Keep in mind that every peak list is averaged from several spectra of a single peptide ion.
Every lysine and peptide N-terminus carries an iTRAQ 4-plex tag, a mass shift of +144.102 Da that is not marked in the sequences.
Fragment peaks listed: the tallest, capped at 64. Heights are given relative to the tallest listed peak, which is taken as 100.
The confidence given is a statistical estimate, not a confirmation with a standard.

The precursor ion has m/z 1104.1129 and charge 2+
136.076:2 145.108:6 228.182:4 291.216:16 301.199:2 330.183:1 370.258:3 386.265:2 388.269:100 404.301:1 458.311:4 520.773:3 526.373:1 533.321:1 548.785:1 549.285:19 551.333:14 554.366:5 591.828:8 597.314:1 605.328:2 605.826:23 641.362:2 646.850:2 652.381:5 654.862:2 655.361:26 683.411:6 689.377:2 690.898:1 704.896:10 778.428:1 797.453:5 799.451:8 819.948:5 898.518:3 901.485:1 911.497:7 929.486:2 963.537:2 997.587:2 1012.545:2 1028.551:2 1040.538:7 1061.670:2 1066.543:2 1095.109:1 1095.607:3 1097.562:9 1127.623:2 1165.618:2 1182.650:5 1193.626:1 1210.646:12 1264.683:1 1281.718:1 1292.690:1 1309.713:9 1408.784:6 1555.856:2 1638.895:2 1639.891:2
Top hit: HKENNEGIVVFTYPK
Probability correct: 99%
Matched intensity: 87% | Residues the ladder does not order: none
Explained peaks: 136.076 Imm-Y; 145.108 whole tag; 291.216 y1; 370.258 y2-H2O; 388.269 y2; 526.373 a2; 533.321 y3-H2O; 549.285 b7++; 551.333 y3; 554.366 b2; 597.314 b8-NH3++; 605.826 b8++; 646.850 b9-NH3++; 652.381 y4; 655.361 b9++; 683.411 b3; 704.896 b10++; 778.428 b11++; 797.453 b4; 799.451 y5; 819.948 b12-H2O++; 898.518 y6; 901.485 b13-H2O++; 911.497 b5; 963.537 y14++; 997.587 y7; 1012.545 a6; 1040.538 b6; 1095.109 precursor-H2O++; 1095.607 precursor-NH3++; 1097.562 b7; 1182.650 a8; 1193.626 b8-NH3; 1210.646 b8; 1281.718 a9; 1292.690 b9-NH3; 1309.713 b9; 1408.784 b10; 1555.856 b11; 1638.895 b12-H2O; 1639.891 b12-H2O isotope

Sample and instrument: The specimen is from Plasmodium falciparum. Tandem mass spectra were obtained by HCD.